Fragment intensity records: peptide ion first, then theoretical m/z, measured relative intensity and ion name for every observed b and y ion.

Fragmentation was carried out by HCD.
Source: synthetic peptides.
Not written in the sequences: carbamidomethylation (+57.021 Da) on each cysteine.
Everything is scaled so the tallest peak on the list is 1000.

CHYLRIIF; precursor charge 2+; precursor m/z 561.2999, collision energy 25
166.0863:113 <y1>
279.1703:159 <y2>
298.0968:760 <b2>
365.6763:164 <b5 2+>
422.2184:725 <b6 2+>
461.1602:205 <b3>
478.7604:950 <b7 2+>
481.2845:443 <y7 2+>
548.3555:169 <y4>
574.2442:58 <b4>
661.4396:310 <y5>
730.3453:63 <b5>
824.5029:1000 <y6>
843.4294:251 <b6>
956.5135:115 <b7>

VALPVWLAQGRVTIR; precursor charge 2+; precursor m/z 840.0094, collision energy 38
171.1128:880 <b2>
175.1190:900 <y1>
284.1969:132 <b3>
288.2030:109 <y2>
381.2496:207 <b4>
389.2507:91 <y3>
415.2538:43 <y7 2+>
488.3191:101 <y4>
507.3144:38 <y9 2+>
600.3540:122 <y10 2+>
666.3973:103 <b6>
698.4146:1000 <y12 2+>
701.4417:73 <y6>
754.9567:246 <y13 2+>
790.4752:109 <y14 2+>
829.5002:55 <y7>
900.5374:132 <y8>
1013.6215:111 <y9>
1199.7008:192 <y10>
1298.7692:65 <y11>
1395.8219:181 <y12>
1504.8999:43 <b14>

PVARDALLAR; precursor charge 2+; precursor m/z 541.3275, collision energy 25
175.1190:1000 <y1>
197.1284:149 <b2>
246.1561:82 <y2>
362.2110:94 <b7 2+>
418.7531:96 <b8 2+>
424.2667:131 <b4>
443.2669:112 <y8 2+>
454.2716:86 <b9 2+>
539.2936:891 <b5>
543.3613:956 <y5>
658.3882:214 <y6>
723.4148:133 <b7>
836.4988:259 <b8>
907.5359:800 <b9>

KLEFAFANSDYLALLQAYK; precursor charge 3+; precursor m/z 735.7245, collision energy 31
147.1128:143 <y1>
242.1863:27 <b2>
310.1761:174 <y2>
371.2289:57 <b3>
381.2133:208 <y3>
403.7422:10 <y7 2+>
404.2236:10 <b7 2+>
460.2842:14 <y8 2+>
461.2451:12 <b8 2+>
504.7611:47 <b9 2+>
509.2718:259 <y4>
518.2973:64 <b4>
562.2745:56 <b10 2+>
589.3344:226 <b5>
622.3559:471 <y5>
643.8062:11 <b11 2+>
700.3483:36 <b12 2+>
735.4399:587 <y6>
792.4089:10 <b14 2+>
806.4771:1000 <y7>
919.5612:338 <y8>
921.4828:86 <b8>
948.4987:12 <b17 2+>
1008.5149:32 <b9>
1082.6245:121 <y9>
1123.5419:357 <b10>
1197.6514:47 <y10>
1284.6835:30 <y11>
1286.6052:218 <b11>
1470.7263:33 <b13>